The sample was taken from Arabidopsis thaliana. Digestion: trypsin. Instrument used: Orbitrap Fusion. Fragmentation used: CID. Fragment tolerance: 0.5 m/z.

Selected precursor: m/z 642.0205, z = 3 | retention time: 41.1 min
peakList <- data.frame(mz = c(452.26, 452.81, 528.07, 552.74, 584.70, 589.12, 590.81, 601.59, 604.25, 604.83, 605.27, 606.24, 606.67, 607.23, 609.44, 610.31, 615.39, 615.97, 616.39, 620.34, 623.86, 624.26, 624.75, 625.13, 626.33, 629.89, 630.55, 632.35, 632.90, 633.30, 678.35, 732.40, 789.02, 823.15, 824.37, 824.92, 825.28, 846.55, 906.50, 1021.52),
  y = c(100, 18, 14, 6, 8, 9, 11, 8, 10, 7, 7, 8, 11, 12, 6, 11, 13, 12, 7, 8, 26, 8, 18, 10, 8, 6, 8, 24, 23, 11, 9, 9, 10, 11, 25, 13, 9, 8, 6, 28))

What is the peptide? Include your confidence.
IYAIDTKTDPKAPSLYK (almost certain, 99%)

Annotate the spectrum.
y8 2+ = 452.26 | y5 = 607.23 | b11 2+ = 623.86 | y6 = 678.35 | y13 2+ = 732.40 | y14 2+ = 789.02 | y15 2+ = 824.37 | b8 = 906.50 | b9 = 1021.52

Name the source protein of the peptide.
Selenium-binding protein 2 (SBP2, Q93WN0), residues 118 to 134; the same sequence is also encoded elsewhere (other genes: 2).